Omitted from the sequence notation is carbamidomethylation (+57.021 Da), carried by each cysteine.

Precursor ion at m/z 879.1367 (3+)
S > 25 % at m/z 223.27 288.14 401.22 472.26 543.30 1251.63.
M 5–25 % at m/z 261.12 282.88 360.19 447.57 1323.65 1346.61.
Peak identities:
1251.63  y13
288.14  b2
401.22  b3
472.26  b4
543.30  b5
261.12  int PY
360.19  int PYV
Proposed sequence: (carb)-MLLAALGIPYVQAPADGEAAAAHLTK [uncertain, 40%]

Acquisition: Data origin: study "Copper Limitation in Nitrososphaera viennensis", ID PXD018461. The sample was sourced from Nitrososphaera viennensis EN76. The sample: strain: EN76; material: cells; treatment: copper limitation (TETA chelator); time: 13 days; extract: TRIzol protein extract. Enzyme used for proteolysis: trypsin. These spectra were measured on Q Exactive Plus. Charge deconvolution was applied to those fragments whose charge was readable.